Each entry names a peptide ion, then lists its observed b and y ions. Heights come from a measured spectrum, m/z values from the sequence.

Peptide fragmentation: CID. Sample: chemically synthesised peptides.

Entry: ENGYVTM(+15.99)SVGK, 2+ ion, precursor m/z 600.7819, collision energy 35
1. 204.134|152 "y2+"
2. 244.093|30 "b2+"
3. 269.139|2 "y5++"
4. 301.114|17 "b3+"
5. 303.203|51 "y3+"
6. 369.197|6 "y7++"
7. 390.235|149 "y4+"
8. 450.728|27 "y8++"
9. 464.178|48 "b4+"
10. 479.239|61 "y9++"
11. 536.261|26 "y10++"
12. 537.270|193 "y5+"
13. 563.246|62 "b5+"
14. 638.318|999 "y6+"
15. 664.294|8 "b6+"
16. 737.386|680 "y7+"
17. 811.329|16 "b7+"
18. 898.361|5 "b8+"
19. 900.450|64 "y8+"
20. 957.471|145 "y9+"
21. 997.430|41 "b9+"
22. 1054.451|24 "b10+"
23. 1071.514|2 "y10+"

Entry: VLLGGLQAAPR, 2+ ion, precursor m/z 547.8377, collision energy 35
1. 175.119|26 "y1+"
2. 213.160|196 "b2+"
3. 272.172|368 "y2+"
4. 326.244|85 "b3+"
5. 328.198|3 "y6++"
6. 343.209|237 "y3+"
7. 356.709|6 "y7++"
8. 383.265|40 "b4+"
9. 385.219|5 "y8++"
10. 414.246|199 "y4+"
11. 440.287|70 "b5+"
12. 441.761|999 "y9++"
13. 498.303|91 "y10++"
14. 542.305|163 "y5+"
15. 553.371|19 "b6+"
16. 655.389|70 "y6+"
17. 681.429|104 "b7+"
18. 712.410|178 "y7+"
19. 752.466|196 "b8+"
20. 769.432|566 "y8+"
21. 823.504|367 "b9+"
22. 882.516|505 "y9+"
23. 920.556|15 "b10+"
24. 995.600|5 "y10+"

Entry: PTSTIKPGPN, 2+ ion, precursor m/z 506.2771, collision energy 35
1. 199.108|270 "b2+"
2. 230.114|40 "y2+"
3. 256.645|1 "y5++"
4. 286.140|41 "b3+"
5. 287.135|27 "y3+"
6. 313.187|7 "y6++"
7. 363.213|1 "b7++"
8. 363.711|6 "y7++"
9. 384.188|288 "y4+"
10. 387.187|86 "b4+"
11. 407.227|5 "y8++"
12. 457.751|91 "y9++"
13. 500.271|20 "b5+"
14. 512.283|178 "y5+"
15. 625.367|297 "y6+"
16. 628.366|70 "b6+"
17. 725.419|4 "b7+"
18. 726.414|207 "y7+"
19. 782.441|14 "b8+"
20. 813.446|999 "y8+"
21. 879.493|11 "b9+"
22. 914.494|179 "y9+"